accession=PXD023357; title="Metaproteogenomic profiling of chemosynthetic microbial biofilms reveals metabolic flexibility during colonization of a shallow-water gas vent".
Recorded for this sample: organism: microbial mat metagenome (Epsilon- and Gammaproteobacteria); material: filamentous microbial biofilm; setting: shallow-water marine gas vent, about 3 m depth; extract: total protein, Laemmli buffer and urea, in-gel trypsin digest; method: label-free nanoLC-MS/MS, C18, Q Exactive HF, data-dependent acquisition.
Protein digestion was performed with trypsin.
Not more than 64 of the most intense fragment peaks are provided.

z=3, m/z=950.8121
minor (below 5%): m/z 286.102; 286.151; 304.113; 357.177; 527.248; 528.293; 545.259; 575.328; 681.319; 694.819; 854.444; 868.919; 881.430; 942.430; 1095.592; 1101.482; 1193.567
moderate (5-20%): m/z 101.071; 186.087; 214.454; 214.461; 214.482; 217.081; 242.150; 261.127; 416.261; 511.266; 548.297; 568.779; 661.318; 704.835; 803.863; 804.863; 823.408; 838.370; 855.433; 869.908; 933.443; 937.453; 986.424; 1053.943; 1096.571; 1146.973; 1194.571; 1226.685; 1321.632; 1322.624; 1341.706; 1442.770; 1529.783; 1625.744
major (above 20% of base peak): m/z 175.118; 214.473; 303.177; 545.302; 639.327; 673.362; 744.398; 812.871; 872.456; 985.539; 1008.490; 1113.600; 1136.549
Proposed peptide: IM[Oxidation]IHQPSGGAQGQSTDIQIQAQEIQR 99%
Formula: C118H196N38O42S; Theoretical neutral mass: 2849.4090 Da; Bonds covered: 21 of 25; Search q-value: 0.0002; Residues whose order the peaks leave open: I1-M2, I3-H4, P6-S7
What each peak is: y1 (175.118); y2 (303.177); y3 (416.261); y4 (545.302); y5 (673.362); y6 (744.398); y7 (872.456); y8 (985.539); y9 (1113.600); y10 (1226.685); y11 (1341.706); y13 (1529.783); b2 (261.127); b4 (511.266); b5 (639.327); b7 (823.408); b9 (937.453); b10 (1008.490); b11 (1136.549); b11++ (568.779); b12 (1193.567); b13 (1321.632); b13++ (661.318); b14++ (704.835); b16++ (812.871); b18++ (933.443); y2-NH3 (286.151); y7-H2O (854.444); y7-NH3 (855.433); y9-H2O (1095.592); y9-NH3 (1096.571); y9-H2O++ (548.297); b5-CH4SO (575.328); b16-H2O++ (803.863); internal QG (186.087); internal TD (217.081); internal IQ (242.150); internal STD-H2O (286.102); internal STD (304.113); internal DIQ (357.177); Q immonium (101.071); b13 13C (1322.624)